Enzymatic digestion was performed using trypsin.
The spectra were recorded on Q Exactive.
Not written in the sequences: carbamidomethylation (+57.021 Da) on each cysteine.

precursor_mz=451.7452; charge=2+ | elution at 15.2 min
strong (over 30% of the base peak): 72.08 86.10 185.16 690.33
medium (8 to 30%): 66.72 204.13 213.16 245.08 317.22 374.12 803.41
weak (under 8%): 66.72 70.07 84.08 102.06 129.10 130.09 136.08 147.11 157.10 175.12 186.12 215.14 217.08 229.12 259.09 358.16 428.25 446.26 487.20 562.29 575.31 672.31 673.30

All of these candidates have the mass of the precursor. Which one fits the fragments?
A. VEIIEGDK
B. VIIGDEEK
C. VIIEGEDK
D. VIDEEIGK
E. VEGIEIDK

The answer is D, VIDEEIGK.

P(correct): 0.99
Ion assignments:
72.08	V immonium
84.08	K-NH3 immonium
86.10	L/I immonium
102.06	E immonium
129.10	y1-H2O
130.09	y1-NH3
147.11	y1
185.16	a2
186.12	y2-H2O
204.13	y2
213.16	b2
217.08	DE-CO internal
229.12	ID internal
245.08	DE internal
259.09	EE internal
317.22	y3
358.16	IDE internal
374.12	DEE internal
428.25	y4-H2O
446.26	y4
487.20	IDEE internal
575.31	y5
672.31	y6-H2O
673.30	y6-NH3
690.33	y6
803.41	y7